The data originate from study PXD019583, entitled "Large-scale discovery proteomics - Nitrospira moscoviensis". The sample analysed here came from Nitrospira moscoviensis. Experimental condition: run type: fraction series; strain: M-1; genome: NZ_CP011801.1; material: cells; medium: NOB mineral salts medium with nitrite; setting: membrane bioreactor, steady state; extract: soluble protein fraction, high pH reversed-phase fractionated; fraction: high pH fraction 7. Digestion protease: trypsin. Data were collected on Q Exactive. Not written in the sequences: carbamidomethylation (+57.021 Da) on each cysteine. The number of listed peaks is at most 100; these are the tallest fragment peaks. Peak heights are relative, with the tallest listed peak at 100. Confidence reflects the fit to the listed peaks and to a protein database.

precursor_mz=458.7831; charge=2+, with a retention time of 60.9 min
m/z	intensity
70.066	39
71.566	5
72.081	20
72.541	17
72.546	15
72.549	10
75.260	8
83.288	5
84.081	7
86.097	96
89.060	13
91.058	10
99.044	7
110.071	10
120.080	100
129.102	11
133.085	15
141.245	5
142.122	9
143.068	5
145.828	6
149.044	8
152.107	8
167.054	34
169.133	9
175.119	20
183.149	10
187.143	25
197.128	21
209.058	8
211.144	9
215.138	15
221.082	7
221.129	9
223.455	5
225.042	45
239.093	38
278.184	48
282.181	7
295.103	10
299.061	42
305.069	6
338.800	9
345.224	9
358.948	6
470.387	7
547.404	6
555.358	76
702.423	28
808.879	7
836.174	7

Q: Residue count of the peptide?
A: 8 residues long.

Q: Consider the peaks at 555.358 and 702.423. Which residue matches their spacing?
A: A difference of 147.065 is observed; it matches phenylalanine (F), residue mass 147.068.

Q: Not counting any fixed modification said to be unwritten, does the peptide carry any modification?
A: No, none.

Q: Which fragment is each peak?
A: {"120.080": "imm(F)", "86.097": "imm(L/I)", "555.358": "y5", "278.184": "y5++", "70.066": "imm(P)", "702.423": "y6", "187.143": "a2", "197.128": "b2-H2O", "72.081": "imm(V)", "175.119": "y1", "215.138": "b2", "183.149": "int PL-CO", "211.144": "int PL", "345.224": "y3", "282.181": "int PLA"}

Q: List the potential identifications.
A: LTFPLAVR, strong, 90%

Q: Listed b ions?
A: b2.

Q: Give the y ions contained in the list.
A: y1, y3, y5 and y6.

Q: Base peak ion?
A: At m/z 120.080 the ion is imm(F), which denotes the immonium ion of phenylalanine.